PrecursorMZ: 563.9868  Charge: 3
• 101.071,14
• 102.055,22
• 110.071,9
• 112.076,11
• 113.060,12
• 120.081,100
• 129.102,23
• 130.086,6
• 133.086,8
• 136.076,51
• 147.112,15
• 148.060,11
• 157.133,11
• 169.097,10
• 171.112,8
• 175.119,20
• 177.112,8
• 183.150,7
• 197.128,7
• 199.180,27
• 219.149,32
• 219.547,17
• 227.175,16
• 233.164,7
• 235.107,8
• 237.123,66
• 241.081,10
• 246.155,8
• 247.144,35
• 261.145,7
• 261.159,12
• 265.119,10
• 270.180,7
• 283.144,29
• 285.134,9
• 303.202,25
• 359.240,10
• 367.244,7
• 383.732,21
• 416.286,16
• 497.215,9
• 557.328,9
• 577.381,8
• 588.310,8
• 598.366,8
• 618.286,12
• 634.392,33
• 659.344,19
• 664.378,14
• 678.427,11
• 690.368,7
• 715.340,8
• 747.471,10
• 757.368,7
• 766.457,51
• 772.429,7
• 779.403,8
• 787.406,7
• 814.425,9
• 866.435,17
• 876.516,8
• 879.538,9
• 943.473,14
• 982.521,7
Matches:
#1 KVESLQEEIAFLK(+27.99)K, probability 90%
Modifications: formylation on K13
Molecular formula: C77H128N18O24
Matched intensity: 29%
Backbone bonds with an ion: 7 of 13
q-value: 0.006
Protein match: Vimentin (VIM, P08670)
Measured neutral mass: 1688.939 Da
Order not fixed by the main ion series: K1-L5, Q6-E7, A10-F11
Fragment ions:
101.07	imm. Q
102.06	imm. E
120.08	imm. F
129.10	y1-H2O
130.09	y1-NH3
147.11	y1
303.20	y2
416.29	y3
557.33	b5
634.39	y5
747.47	y6
814.43	b7
876.52	y7
943.47	b8

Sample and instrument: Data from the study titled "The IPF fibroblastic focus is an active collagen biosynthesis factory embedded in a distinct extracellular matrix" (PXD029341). In terms of species, the sample is from Homo sapiens. Conditions of this sample: material: lung tissue, laser capture microdissected; clinical group: non-fibrotic control. Protein cleavage by trypsin. For these measurements the instrument was Q Exactive HF and fragmentation was done by HCD.